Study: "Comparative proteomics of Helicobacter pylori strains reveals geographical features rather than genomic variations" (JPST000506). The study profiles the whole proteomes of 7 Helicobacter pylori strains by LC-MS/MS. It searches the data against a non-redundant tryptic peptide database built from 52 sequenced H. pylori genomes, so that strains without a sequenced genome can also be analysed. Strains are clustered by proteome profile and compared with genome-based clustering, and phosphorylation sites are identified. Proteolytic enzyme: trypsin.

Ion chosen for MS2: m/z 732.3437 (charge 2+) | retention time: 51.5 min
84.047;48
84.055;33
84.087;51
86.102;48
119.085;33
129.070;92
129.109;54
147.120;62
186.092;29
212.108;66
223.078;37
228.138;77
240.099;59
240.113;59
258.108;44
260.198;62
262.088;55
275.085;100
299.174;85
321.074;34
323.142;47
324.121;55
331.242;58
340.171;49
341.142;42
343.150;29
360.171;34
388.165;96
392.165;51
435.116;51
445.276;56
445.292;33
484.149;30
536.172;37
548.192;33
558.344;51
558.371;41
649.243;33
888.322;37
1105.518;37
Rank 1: EQTC[Carbamidomethyl]C[Carbamidomethyl]NIINALK - secure, 99%
Modified residues: carbamidomethylation on C4 and carbamidomethylation on C5 | Chemical formula: C59H102N18O21S2 | Calculated monoisotopic mass: 1462.6908 Da | Backbone bonds with an ion: 6 of 11 | Stretches of unproven order: E1-Q2, C4-I7, L11-K12
What each peak is:
- y(2), 260.20
- y(3), 331.24
- y(4), 445.28
- y(5), 558.37
- y(9), 1105.52
- b(2), 258.11
- b(2)-H2O, 240.10
- b(3)-H2O, 341.14
- b(7)-H2O, 888.32
- int. INA, 299.17
- int. C[Carbamidomethyl]NI, 388.17
- int. C[Carbamidomethyl]C[Carbamidomethyl]N, 435.12
- int. C[Carbamidomethyl]C[Carbamidomethyl]NI, 548.19
- immonium E-H2O, 84.05